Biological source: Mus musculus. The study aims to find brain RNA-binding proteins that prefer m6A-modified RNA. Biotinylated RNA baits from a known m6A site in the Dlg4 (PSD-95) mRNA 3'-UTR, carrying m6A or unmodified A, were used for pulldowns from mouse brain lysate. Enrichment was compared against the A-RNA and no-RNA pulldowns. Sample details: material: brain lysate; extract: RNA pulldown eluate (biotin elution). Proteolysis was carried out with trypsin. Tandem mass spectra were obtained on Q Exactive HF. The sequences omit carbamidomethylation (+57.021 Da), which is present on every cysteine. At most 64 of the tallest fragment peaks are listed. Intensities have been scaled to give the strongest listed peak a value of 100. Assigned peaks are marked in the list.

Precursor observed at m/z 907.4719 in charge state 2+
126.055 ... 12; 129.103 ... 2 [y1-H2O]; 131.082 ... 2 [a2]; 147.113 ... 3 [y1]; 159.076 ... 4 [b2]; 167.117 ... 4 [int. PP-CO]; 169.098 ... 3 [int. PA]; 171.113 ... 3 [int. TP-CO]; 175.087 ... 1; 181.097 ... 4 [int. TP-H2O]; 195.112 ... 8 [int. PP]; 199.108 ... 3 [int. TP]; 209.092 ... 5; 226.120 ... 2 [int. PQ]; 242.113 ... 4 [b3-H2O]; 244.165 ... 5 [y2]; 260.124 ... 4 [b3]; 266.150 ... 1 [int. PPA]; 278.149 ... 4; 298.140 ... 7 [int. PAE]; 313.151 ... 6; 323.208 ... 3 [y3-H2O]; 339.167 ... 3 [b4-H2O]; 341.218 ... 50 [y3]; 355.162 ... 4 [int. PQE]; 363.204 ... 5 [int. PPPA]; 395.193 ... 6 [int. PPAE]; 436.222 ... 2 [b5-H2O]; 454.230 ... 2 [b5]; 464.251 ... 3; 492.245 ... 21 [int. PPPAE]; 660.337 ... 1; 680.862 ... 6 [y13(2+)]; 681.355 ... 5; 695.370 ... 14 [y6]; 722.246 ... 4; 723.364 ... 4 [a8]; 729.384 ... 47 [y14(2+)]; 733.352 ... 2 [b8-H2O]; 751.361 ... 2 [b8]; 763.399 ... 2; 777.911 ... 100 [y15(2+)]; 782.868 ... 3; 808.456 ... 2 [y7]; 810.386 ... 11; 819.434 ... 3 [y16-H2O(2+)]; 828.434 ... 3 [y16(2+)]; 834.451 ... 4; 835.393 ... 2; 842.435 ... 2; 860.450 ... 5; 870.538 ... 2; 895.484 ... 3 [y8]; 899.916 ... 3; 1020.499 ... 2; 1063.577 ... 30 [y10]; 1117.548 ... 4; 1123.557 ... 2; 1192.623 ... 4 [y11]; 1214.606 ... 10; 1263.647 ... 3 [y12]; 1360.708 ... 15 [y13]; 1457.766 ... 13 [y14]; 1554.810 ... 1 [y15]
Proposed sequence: SATPPPAEPASLPQEPPK
Confidence in the match: very high, 99%
PTMs: none
Calculated mass: 1812.9258 Da
Intensity explained: 81%
Bonds covered: 13 of 17
Order taken from the database: S1-A2, P9-A10, P13-E15